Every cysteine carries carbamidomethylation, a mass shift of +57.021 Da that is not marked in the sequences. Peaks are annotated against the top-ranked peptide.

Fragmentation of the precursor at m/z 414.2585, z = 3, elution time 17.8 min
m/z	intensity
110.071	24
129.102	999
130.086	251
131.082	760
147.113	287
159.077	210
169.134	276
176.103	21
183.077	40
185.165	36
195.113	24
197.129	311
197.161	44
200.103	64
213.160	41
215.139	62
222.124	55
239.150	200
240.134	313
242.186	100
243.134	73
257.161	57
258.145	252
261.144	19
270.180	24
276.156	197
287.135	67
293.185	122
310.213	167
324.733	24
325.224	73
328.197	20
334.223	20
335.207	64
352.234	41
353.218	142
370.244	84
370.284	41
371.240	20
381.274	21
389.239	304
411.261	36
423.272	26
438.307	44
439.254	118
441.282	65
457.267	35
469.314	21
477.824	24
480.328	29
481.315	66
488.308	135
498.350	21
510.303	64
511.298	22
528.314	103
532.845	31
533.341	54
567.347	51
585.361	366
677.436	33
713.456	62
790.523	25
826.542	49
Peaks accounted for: y1 +K 147.113, y2 +E 276.156, y3 +L 389.239, y4 +V 488.308, y5 +P 585.361, y5++ 293.185, y6 +K 713.456, y7 +L 826.542, y8++ +K 477.824, b2 +SA 159.077, b3 +Q 287.135, b5 +KL 528.314, y1-H2O 129.102, y1-NH3 130.086, y2-H2O 258.145, y5-H2O 567.347, y9-H2O++ 532.845, y9-NH3++ 533.341, b5-H2O 510.303, a2 131.082, int PV-CO 169.134, int VL-CO 185.165, int PV 197.129, int AQ 200.103, int VL 213.160, int LE-CO 215.139, int KL 242.186, int LE 243.134, int QK 257.161, int PVL 310.213, int KPV 325.224, int AQK 328.197, int QKL 370.244, int KLK 370.284, int LKPV 438.307, int PVLE 439.254, int AQKL 441.282
Potential peptides: {"SAQKLKPVLEK": 0.99}
Calculated monoisotopic mass: 1239.7551 Da
Precursor mass error: -1.1 ppm
Explained intensity: 81%
Backbone bonds with an ion: 9 of 10
Neutral mass: 1239.754 Da
Residues whose order the peaks leave open: S1-A2

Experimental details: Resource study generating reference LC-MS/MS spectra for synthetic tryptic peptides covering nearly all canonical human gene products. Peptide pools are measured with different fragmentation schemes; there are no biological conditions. The sample: run type: standard. Fragmentation method: HCD. Origin: chemical peptide synthesis.